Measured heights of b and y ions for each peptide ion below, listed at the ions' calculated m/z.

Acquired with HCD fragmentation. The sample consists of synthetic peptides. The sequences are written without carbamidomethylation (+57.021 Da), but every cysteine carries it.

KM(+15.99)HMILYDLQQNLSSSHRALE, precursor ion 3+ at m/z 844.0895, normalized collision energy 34
148.06 / 33 [y1]
261.14 / 12 [y2]
443.72 / 11 [y8^2]
488.28 / 15 [y4]
524.75 / 44 [b8^2]
544.24 / 17 [b4]
625.34 / 14 [y5]
645.32 / 12 [b10^2]
657.32 / 21 [b5]
712.37 / 23 [y6]
770.41 / 21 [b6]
799.40 / 33 [y14^2]
799.41 / 33 [y7]
886.44 / 100 [y8]
999.52 / 37 [y9]
1048.50 / 15 [b8]
1113.56 / 42 [y10]
1241.62 / 22 [y11]

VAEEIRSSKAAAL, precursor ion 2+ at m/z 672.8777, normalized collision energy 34
132.10 / 27 [y1]
171.11 / 100 [b2]
203.14 / 53 [y2]
274.18 / 8 [y3]
300.16 / 22 [b3]
345.21 / 4 [y4]
402.24 / 1 [y8^2]
429.20 / 19 [b4]
458.78 / 7 [y9^2]
473.31 / 4 [y5]
500.77 / 11 [b9^2]
523.30 / 8 [y10^2]
536.29 / 82 [b10^2]
542.28 / 5 [b5]
560.34 / 1 [y6]
571.81 / 79 [b11^2]
587.82 / 11 [y11^2]
607.33 / 24 [b12^2]
623.34 / 26 [y12^2]
647.37 / 3 [y7]
698.38 / 16 [b6]
803.47 / 12 [y8]
872.45 / 19 [b8]
916.56 / 14 [y9]
1000.54 / 45 [b9]
1045.60 / 12 [y10]
1071.58 / 29 [b10]
1142.62 / 17 [b11]
1174.64 / 26 [y11]
1213.65 / 4 [b12]
1245.68 / 14 [y12]

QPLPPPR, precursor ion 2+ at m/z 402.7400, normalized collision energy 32
175.12 / 17 [y1]
226.12 / 1 [b2]
233.64 / 62 [y4^2]
272.17 / 15 [y2]
290.18 / 1 [y5^2]
339.20 / 3 [b3]
369.22 / 51 [y3]
466.28 / 100 [y4]
579.36 / 54 [y5]
676.41 / 3 [y6]

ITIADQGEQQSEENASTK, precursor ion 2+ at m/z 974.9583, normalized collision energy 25
147.11 / 10 [y1]
215.14 / 20 [b2]
248.16 / 12 [y2]
328.22 / 12 [b3]
335.19 / 35 [y3]
399.26 / 22 [b4]
406.23 / 17 [y4]
514.29 / 19 [b5]
520.27 / 22 [y5]
642.35 / 18 [b6]
649.32 / 23 [y6]
699.37 / 6 [b7]
718.32 / 8 [y13^2]
775.83 / 14 [y14^2]
778.36 / 19 [y7]
811.35 / 35 [y15^2]
828.41 / 11 [b8]
865.39 / 56 [y8]
867.89 / 46 [y16^2]
918.42 / 17 [y17^2]
956.47 / 18 [b9]
993.45 / 41 [y9]
1084.53 / 14 [b10]
1121.51 / 42 [y10]
1250.55 / 24 [y11]
1300.60 / 5 [b12]
1307.57 / 100 [y12]
1435.63 / 37 [y13]
1550.66 / 64 [y14]
1614.72 / 14 [b15]
1621.69 / 32 [y15]
1734.78 / 10 [y16]